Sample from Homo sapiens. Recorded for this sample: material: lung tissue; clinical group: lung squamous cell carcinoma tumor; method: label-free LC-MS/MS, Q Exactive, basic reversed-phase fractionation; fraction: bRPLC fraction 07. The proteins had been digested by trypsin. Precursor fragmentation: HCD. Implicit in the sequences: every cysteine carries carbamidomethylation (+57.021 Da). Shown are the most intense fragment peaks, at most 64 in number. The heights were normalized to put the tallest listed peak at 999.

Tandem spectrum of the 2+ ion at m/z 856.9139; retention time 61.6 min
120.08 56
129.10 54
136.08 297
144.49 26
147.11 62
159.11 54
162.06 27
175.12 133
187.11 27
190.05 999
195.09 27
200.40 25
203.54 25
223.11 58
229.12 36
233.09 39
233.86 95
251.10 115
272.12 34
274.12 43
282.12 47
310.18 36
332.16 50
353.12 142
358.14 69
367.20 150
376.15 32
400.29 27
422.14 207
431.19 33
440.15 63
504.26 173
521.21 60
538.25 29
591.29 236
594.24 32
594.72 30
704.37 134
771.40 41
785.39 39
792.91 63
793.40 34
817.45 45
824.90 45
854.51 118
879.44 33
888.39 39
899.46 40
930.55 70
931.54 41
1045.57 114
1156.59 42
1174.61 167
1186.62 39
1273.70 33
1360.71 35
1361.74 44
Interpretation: [+42.0106]-M[+15.9949]YSVEDLLISHGYK - very strong, 99%
Modifications: acetylation on the N-terminus and oxidation on M1
Formula: C77H117N17O25S
Monoisotopic mass: 1711.8127 Da
Mass error: +0.3 ppm
Bond coverage: 13 of 13
Protein match: Junctional cadherin 5-associated protein (JCAD, Q9P266)
Residues: 1-14
Observed mass: 1711.813 Da
Peaks accounted for:
- y(1), 147.11
- y(2), 310.18
- y(3), 367.20
- y(4), 504.26
- y(5), 591.29
- y(6), 704.37
- y(7), 817.45
- y(8), 930.55
- y(9), 1045.57
- y(10), 1174.61
- y(12), 1360.71
- b(1), 190.05
- b(2), 353.12
- b(3), 440.15
- y(1)-H2O, 129.10
- y(10)-H2O, 1156.59
- b(3)-CH4SO, 376.15
- b(3)-H2O, 422.14
- b(4)-H2O, 521.21
- a(1), 162.06
- internal SV-CO, 159.11
- internal SV, 187.11
- internal HG, 195.09
- internal YS-CO, 223.11
- internal VE, 229.12
- internal YS-H2O, 233.09
- internal YS, 251.10
- internal SHG, 282.12
- Y immonium, 136.08